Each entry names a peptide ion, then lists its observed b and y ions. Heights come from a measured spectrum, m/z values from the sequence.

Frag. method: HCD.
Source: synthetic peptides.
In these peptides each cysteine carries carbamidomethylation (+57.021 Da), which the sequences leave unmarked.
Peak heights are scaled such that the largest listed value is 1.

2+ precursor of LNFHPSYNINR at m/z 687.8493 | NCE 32
175.119 (0.06) [y(1)]
228.134 (0.13) [b(2)]
375.203 (0.03) [b(3)]
432.222 (0.03) [y(7)^2]
500.752 (0.09) [y(8)^2]
512.262 (0.11) [b(4)]
574.286 (0.02) [y(9)^2]
631.307 (0.03) [y(10)^2]
679.352 (0.08) [y(5)]
766.384 (0.06) [y(6)]
863.437 (1.00) [y(7)]
1000.496 (0.08) [y(8)]
1147.564 (0.03) [y(9)]

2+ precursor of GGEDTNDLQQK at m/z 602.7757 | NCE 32
115.050 (0.62) [b(2)]
147.113 (0.49) [y(1)]
244.093 (0.48) [b(3)]
275.171 (0.68) [y(2)]
359.120 (0.28) [b(4)]
403.230 (0.47) [y(3)]
423.719 (0.02) [y(7)^2]
460.167 (0.20) [b(5)]
516.314 (0.56) [y(4)]
574.210 (0.02) [b(6)]
631.341 (0.66) [y(5)]
689.237 (0.07) [b(7)]
745.384 (0.87) [y(6)]
802.321 (0.03) [b(8)]
846.432 (0.94) [y(7)]
930.380 (0.06) [b(9)]
961.458 (1.00) [y(8)]
1090.501 (0.06) [y(9)]

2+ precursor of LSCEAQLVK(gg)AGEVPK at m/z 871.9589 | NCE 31
147.113 (0.07) [y(1)]
201.123 (0.04) [b(2)]
244.166 (1.00) [y(2)]
343.234 (0.20) [y(3)]
490.197 (0.15) [b(4)]
529.298 (0.22) [y(5)]
561.234 (0.14) [b(5)]
600.335 (0.39) [y(6)]
627.364 (0.05) [y(11)^2]
689.292 (0.23) [b(6)]
771.901 (0.06) [y(13)^2]
802.376 (0.20) [b(7)]
815.417 (0.10) [y(14)^2]
842.473 (0.62) [y(7)]
901.445 (0.13) [b(8)]
941.541 (0.62) [y(8)]
1054.625 (0.52) [y(9)]
1143.583 (0.04) [b(9)]
1182.684 (0.28) [y(10)]
1253.721 (0.26) [y(11)]
1382.764 (0.11) [y(12)]
1499.752 (0.06) [b(13)]

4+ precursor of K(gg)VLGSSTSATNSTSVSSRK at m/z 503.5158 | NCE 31
147.113 (0.11) [y(1)]
239.143 (0.03) [y(4)^2]
288.677 (0.06) [y(5)^2]
342.214 (0.16) [b(2)]
382.717 (0.05) [y(7)^2]
426.233 (0.12) [y(8)^2]
455.298 (0.10) [b(3)]
477.278 (0.40) [y(4)]
483.254 (0.18) [y(9)^2]
512.319 (0.09) [b(4)]
533.778 (0.61) [y(10)^2]
569.297 (0.71) [y(11)^2]
576.346 (0.17) [y(5)]
599.351 (0.18) [b(5)]
612.813 (1.00) [y(12)^2]
663.378 (0.38) [y(6)]
686.383 (0.18) [b(6)]
706.852 (0.08) [y(14)^2]
764.426 (0.18) [y(7)]
778.879 (0.06) [y(16)^2]
787.431 (0.06) [b(7)]
851.458 (0.19) [y(8)]
874.463 (0.04) [b(8)]
965.501 (0.10) [y(9)]
1066.549 (0.06) [y(10)]

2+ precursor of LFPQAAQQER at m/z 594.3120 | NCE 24
261.160 (0.04) [b(2)]
464.236 (1.00) [y(8)^2]
537.770 (0.03) [y(9)^2]
631.316 (0.02) [y(5)]
702.353 (0.04) [y(6)]
830.411 (0.01) [y(7)]
927.464 (0.13) [y(8)]

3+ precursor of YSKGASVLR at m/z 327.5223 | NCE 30
175.119 (0.37) [y(1)]
251.103 (0.02) [b(2)]
288.203 (0.66) [y(2)]
365.732 (0.09) [y(7)^2]
387.271 (0.22) [y(3)]
409.248 (0.07) [y(8)^2]
436.219 (0.02) [b(4)]
474.303 (0.21) [y(4)]
507.256 (0.01) [b(5)]
545.341 (0.10) [y(5)]
594.288 (0.03) [b(6)]
602.362 (1.00) [y(6)]

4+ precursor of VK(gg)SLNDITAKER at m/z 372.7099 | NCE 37
175.119 (0.43) [y(1)]
216.632 (0.02) [y(3)^2]
252.150 (0.06) [y(4)^2]
302.674 (0.14) [y(5)^2]
304.162 (0.16) [y(2)]
316.170 (0.02) [y(8)^3]
342.214 (0.05) [b(2)]
359.216 (0.05) [y(6)^2]
416.730 (0.03) [y(7)^2]
429.246 (0.09) [b(3)]
432.257 (0.24) [y(3)]
473.751 (0.03) [y(8)^2]
503.294 (0.45) [y(4)]
604.341 (1.00) [y(5)]
717.425 (0.23) [y(6)]
771.400 (0.02) [b(6)]
832.452 (0.12) [y(7)]
946.495 (0.11) [y(8)]

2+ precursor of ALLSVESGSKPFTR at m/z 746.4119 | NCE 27
175.119 (0.09) [y(1)]
185.128 (0.41) [b(2)]
276.167 (0.03) [y(2)]
298.213 (0.24) [b(3)]
385.245 (0.24) [b(4)]
423.235 (0.01) [y(3)]
440.238 (0.06) [y(8)^2]
484.313 (0.05) [b(5)]
504.759 (0.14) [y(9)^2]
520.288 (0.56) [y(4)]
554.293 (0.19) [y(10)^2]
597.809 (0.67) [y(11)^2]
613.356 (0.09) [b(6)]
648.383 (0.12) [y(5)]
654.351 (0.95) [y(12)^2]
700.388 (0.03) [b(7)]
710.893 (0.10) [y(13)^2]
735.415 (0.15) [y(6)]
757.409 (0.02) [b(8)]
792.436 (0.40) [y(7)]
844.441 (0.05) [b(9)]
879.468 (0.70) [y(8)]
972.536 (0.06) [b(10)]
1008.511 (1.00) [y(9)]
1069.589 (0.01) [b(11)]
1107.579 (0.35) [y(10)]
1194.611 (0.59) [y(11)]
1307.695 (0.14) [y(12)]
1317.705 (0.02) [b(13)]

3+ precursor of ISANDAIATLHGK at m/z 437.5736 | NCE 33
147.113 (0.05) [y(1)]
201.123 (0.12) [b(2)]
204.134 (0.15) [y(2)]
272.160 (0.02) [b(3)]
278.166 (0.02) [y(5)^2]
313.685 (0.03) [y(6)^2]
341.193 (0.54) [y(3)]
370.227 (0.02) [y(7)^2]
386.203 (0.04) [b(4)]
454.277 (0.17) [y(4)]
501.230 (0.16) [b(5)]
520.280 (0.03) [y(10)^2]
555.325 (0.32) [y(5)]
555.799 (0.02) [y(11)^2]
572.267 (0.08) [b(6)]
599.315 (0.04) [y(12)^2]
626.362 (1.00) [y(6)]
739.446 (0.43) [y(7)]
810.483 (0.20) [y(8)]
925.510 (0.16) [y(9)]
1039.553 (0.08) [y(10)]

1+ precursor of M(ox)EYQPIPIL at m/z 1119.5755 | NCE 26
277.085 (0.17) [b(2)]
342.239 (0.48) [y(3)]
440.149 (0.30) [b(3)]
552.376 (0.50) [y(5)]
568.207 (0.89) [b(4)]
665.260 (0.19) [b(5)]
680.434 (0.08) [y(6)]
778.344 (1.00) [b(6)]
843.497 (0.02) [y(7)]
875.397 (0.03) [b(7)]
988.481 (0.15) [b(8)]